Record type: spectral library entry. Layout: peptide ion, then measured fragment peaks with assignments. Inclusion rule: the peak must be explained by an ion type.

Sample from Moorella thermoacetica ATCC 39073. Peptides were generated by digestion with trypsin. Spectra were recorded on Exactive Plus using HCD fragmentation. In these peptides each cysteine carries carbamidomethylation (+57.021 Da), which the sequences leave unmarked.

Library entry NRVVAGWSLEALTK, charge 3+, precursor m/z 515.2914
129.102 58 y(1)-H2O
130.086 16 y(1)-NH3
147.113 27 y(1)
159.091 100 imm(W)
230.150 7 y(2)-H2O
248.160 30 y(2)
254.123 6 b(2)-NH3
271.151 8 b(2)
314.171 11 internal LEA
330.165 5 internal SLE
342.223 5 a(3)
361.243 8 y(3)
370.218 9 b(3)
401.201 12 internal SLEA
432.282 25 y(4)
441.292 5 a(4)
469.286 20 b(4)
512.327 6 a(5)
540.324 17 b(5)
569.353 10 a(6)
597.345 65 b(6)
755.429 14 a(7)
761.439 42 y(7)
783.424 15 b(7)
852.448 13 b(8)-H2O
870.457 11 b(8)
Confidence: very high, 99%

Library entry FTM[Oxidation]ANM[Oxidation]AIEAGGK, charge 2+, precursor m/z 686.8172
102.055 5 imm(E)
120.081 95 imm(F)
129.102 89 y(1)-H2O
130.086 27 y(1)-NH3
147.113 46 y(1)
186.089 7 internal AN
186.124 13 y(2)-H2O
191.084 31 internal M[Oxidation]A-CO
204.134 30 y(2)
219.080 34 internal M[Oxidation]A
221.128 70 a(2)
231.113 5 b(2)-H2O
249.092 26 internal TM[Oxidation]
249.122 34 b(2)
261.156 73 y(3)
262.085 6 internal NM[Oxidation]
320.127 12 internal TM[Oxidation]A
332.161 11 b(3)-CH4SO
332.193 100 y(4)
333.121 16 internal M[Oxidation]AN
378.148 17 b(3)-H2O
396.157 14 b(3)
443.224 27 y(5)-H2O
461.236 82 y(5)
517.242 5 b(5)-CH4SO
530.759 23 y(11)-CH4SO²⁺
562.757 16 y(11)²⁺
574.319 40 y(6)
581.282 13 y(12)-CH4SO²⁺
613.278 5 y(12)²⁺
645.358 55 y(7)
664.280 5 b(6)-CH4SO
728.394 20 y(8)-CH4SO
792.387 27 y(8)
842.435 36 y(9)-CH4SO
906.436 43 y(9)
913.474 45 y(10)-CH4SO
977.468 51 y(10)
1124.498 17 y(11)
Confidence: very high, 99%

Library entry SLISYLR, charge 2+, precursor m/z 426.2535
60.045 3 a(1)
86.097 100 imm(L/I)
112.087 3 imm(R-NH3)
136.075 9 imm(Y)
158.092 2 y(1)-NH3
173.128 54 a(2)
175.119 19 y(1)
183.113 1 b(2)-H2O
199.180 7 internal LI-CO
201.123 17 b(2)
227.175 2 internal LI
251.104 2 internal SY
271.176 3 y(2)-NH3
288.202 3 y(2)
434.237 1 y(3)-NH3
451.265 4 y(3)
538.297 21 y(4)
651.381 20 y(5)
Confidence: very high, 99%

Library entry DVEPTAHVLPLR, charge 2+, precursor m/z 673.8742
102.055 25 imm(E)
110.072 34 imm(H)
112.087 7 imm(R-NH3)
145.098 11 internal TA-CO
155.082 12 internal TA-H2O
158.092 8 y(1)-NH3
171.113 27 internal PT-CO
173.092 14 internal TA
175.119 70 y(1)
181.097 14 internal PT-H2O
183.149 13 internal LP-CO
187.108 99 a(2)
199.108 20 internal PT
201.124 43 internal VE-CO
211.143 7 internal LP
215.103 62 b(2)
227.102 8 internal EP
229.119 24 internal VE
288.202 9 y(2)
344.144 10 b(3)
367.737 18 y(6)²⁺
368.232 8 y(3)-NH3
385.255 33 y(3)
403.256 13 y(7)²⁺
407.204 8 internal PTAH
453.781 8 y(8)²⁺
498.341 30 y(4)
502.306 100 y(9)²⁺
506.275 8 internal PTAHV
557.824 38 y(10)-H2O²⁺
597.408 29 y(5)
734.469 38 y(6)
805.507 14 y(7)
849.418 7 b(8)
906.554 13 y(8)
1003.606 86 y(9)
1132.647 13 y(10)
Confidence: very high, 99%

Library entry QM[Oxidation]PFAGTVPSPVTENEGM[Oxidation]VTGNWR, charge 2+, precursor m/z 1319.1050
185.092 1 internal PS
212.102 1 b(2)-CH4SO
217.133 23 internal PF-CO
245.128 7 internal PF
259.073 3 b(2)-NH3
316.165 17 internal PFA
356.126 6 b(3)-NH3
361.197 9 y(2)
373.187 9 internal PFAG
381.212 4 internal VPSP
456.223 44 b(4)-CH4SO
474.235 6 internal PFAGT
503.195 71 b(4)-NH3
532.262 19 y(4)
573.303 2 internal PFAGTV
574.232 63 b(5)-NH3
611.300 2 internal PSPVTE
631.253 16 b(6)-NH3
633.310 18 y(5)
732.382 6 y(6)
771.369 3 y(14)-CH4SO²⁺
794.862 1 y(14)-NH3²⁺
803.368 8 y(14)²⁺
863.410 4 y(16)-CH4SO²⁺
872.434 6 y(8)-CH4SO
879.408 3 y(7)
886.405 2 y(16)-H2O²⁺
886.893 2 y(16)-NH3²⁺
895.410 14 y(16)²⁺
912.942 2 y(17)-CH4SO²⁺
936.433 12 y(8)
944.946 3 y(17)²⁺
1001.479 2 y(9)-CH4SO
1065.479 4 y(9)
1115.524 5 y(10)-CH4SO
1179.519 9 y(10)
1181.548 2 y(22)²⁺
1244.560 2 y(11)-CH4SO
1308.561 5 y(11)
1345.610 9 y(12)-CH4SO
1409.610 15 y(12)
1541.735 10 y(14)-CH4SO
1605.731 18 y(14)
1628.759 2 y(15)-CH4SO
1692.754 4 y(15)
1725.815 76 y(16)-CH4SO
1771.800 6 y(16)-H2O
1772.790 8 y(16)-NH3
1789.812 100 y(16)
1824.877 4 y(17)-CH4SO
1888.878 7 y(17)
1982.951 3 y(19)-CH4SO
1989.943 2 y(18)
Confidence: very high, 99%

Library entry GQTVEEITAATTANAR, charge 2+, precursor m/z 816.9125
158.092 3 a(2)
169.060 8 b(2)-NH3
173.128 8 internal TV-CO
175.118 20 y(1)
183.113 4 internal TV-H2O
186.087 27 b(2)
201.123 10 internal TV
215.139 2 internal IT
229.118 5 internal VE
246.155 5 y(2)
259.092 7 internal EE
269.123 32 b(3)-H2O
270.105 5 b(3)-NH3
287.134 25 b(3)
312.153 3 internal TVE-H2O
330.166 4 internal TVE
343.169 3 y(3)-NH3
358.209 1 a(4)
360.197 7 y(3)
368.191 20 b(4)-H2O
386.204 6 b(4)
431.235 7 y(4)
459.207 8 internal TVEE
497.232 5 b(5)-H2O
515.249 6 b(5)
532.282 13 y(5)
626.275 6 b(6)-H2O
633.329 28 y(6)
644.288 4 b(6)
686.359 1 y(7)-H2O
704.366 43 y(7)
739.366 4 b(7)-H2O
775.402 43 y(8)
808.399 3 parent-NH3²⁺
858.440 5 y(9)-H2O
859.432 2 y(9)-NH3
876.449 100 y(9)
971.520 3 y(10)-H2O
989.533 42 y(10)
1100.575 3 y(11)-H2O
1118.575 39 y(11)
1247.619 59 y(12)
1346.691 12 y(13)
1447.740 10 y(14)
Confidence: very high, 99%